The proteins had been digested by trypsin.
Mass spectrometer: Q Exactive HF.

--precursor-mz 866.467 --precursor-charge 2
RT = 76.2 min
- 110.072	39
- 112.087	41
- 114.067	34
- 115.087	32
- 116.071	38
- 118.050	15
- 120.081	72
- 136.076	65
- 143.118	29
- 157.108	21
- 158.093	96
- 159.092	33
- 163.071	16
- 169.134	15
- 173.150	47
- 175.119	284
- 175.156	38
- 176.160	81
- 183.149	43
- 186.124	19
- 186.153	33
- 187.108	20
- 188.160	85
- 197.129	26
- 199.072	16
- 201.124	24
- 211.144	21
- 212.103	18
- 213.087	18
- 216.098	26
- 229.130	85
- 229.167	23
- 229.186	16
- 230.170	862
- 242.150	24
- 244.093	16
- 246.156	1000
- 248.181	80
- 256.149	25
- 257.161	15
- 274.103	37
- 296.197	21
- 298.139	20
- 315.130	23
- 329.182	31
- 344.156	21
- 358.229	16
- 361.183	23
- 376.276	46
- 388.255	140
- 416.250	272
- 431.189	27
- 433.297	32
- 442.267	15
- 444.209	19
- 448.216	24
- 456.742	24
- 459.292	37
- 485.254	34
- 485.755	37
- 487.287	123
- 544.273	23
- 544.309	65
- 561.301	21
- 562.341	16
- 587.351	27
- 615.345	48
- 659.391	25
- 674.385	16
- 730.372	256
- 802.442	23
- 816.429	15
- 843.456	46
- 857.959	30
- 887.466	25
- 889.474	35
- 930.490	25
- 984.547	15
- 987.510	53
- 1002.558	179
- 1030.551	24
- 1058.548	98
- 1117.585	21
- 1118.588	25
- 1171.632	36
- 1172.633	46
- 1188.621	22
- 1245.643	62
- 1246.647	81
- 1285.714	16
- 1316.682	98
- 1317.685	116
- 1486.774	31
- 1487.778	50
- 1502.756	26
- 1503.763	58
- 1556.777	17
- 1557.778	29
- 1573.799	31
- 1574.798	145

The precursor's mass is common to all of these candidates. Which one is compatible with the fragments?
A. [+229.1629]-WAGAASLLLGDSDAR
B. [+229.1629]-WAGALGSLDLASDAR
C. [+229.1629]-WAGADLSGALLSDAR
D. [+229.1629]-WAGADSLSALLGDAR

Answer: C
Matched b and y ion counts: 13 for A, 13 for B, 24 for C and 16 for D.

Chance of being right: 0.99
Matched peaks: 175.119 [y1], 246.156 [y2], 361.183 [y3], 448.216 [y4], 561.301 [y5], 674.385 [y6], 802.442 [y8], 889.474 [y9], 1002.558 [y10], 1117.585 [y11], 1188.621 [y12], 1245.643 [y13], 1316.682 [y14], 416.250 [b1], 487.287 [b2], 544.309 [b3], 615.345 [b4], 730.372 [b5], 843.456 [b6], 930.490 [b7], 987.510 [b8], 1058.548 [b9], 1171.632 [b10], 1486.774 [b13], 157.108 [y1-H2O], 158.093 [y1-NH3], 229.130 [y2-NH3], 344.156 [y3-NH3], 431.189 [y4-NH3], 544.273 [y5-NH3], 984.547 [y10-H2O], 388.255 [a1], 459.292 [a2], 587.351 [a4], 1030.551 [a9], 857.959 [precursor-NH3++], 201.124 [LS internal], 216.098 [SGA internal], 242.150 [GAL internal], 244.093 [GAD internal], 274.103 [SDA internal], 315.130 [AGAD internal], 329.182 [LSGA internal], 112.087 [imm. R-NH3], 159.092 [imm. W], 230.170 [tag ion], 1118.588 [y11 isotope], 1172.633 [b10 isotope], 1246.647 [y13 isotope], 1317.685 [y14 isotope], 1487.778 [b13 isotope]